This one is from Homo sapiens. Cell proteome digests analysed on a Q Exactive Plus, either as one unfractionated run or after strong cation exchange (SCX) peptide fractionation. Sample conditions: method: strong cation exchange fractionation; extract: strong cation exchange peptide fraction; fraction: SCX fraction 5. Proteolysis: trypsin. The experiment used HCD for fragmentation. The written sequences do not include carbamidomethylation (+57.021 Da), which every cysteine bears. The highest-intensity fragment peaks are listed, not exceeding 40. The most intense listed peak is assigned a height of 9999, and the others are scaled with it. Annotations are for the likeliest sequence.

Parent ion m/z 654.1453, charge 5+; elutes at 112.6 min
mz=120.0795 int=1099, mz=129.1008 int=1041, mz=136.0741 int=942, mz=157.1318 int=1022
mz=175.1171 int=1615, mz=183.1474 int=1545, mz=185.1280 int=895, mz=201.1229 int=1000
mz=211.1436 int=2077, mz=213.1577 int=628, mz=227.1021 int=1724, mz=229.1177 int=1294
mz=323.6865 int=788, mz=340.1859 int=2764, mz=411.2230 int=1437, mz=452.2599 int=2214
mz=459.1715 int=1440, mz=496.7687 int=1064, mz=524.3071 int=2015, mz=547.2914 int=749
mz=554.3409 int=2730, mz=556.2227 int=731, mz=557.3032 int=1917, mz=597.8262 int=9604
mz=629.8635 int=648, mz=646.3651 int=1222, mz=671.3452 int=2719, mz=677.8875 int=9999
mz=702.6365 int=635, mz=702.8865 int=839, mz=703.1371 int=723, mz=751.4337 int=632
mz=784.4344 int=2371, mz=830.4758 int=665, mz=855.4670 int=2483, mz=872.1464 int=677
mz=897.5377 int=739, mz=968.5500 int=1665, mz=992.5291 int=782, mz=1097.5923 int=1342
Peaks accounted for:
136.0741: Imm-Y
175.1171: y1
201.1229: a2
229.1177: b2
452.2599: y12^3
459.1715: b4
556.2227: b5
677.8875: y12^2
784.4344: y14^2
830.4758: y7
Peptide call: LDDDPPPSTLLKDYQNVPGIEKVDDVVKR picked at isotope +1 - highly likely, 90%
Formula: C144H233N37O49 | Cleavages seen: 7 of 28 | Protein match: Small ribosomal subunit protein uS15m (MRPS15, P82914) | Residues the ladder does not order: L1-D2, P6-Q15, N16-V17, P18-K22, V23-K28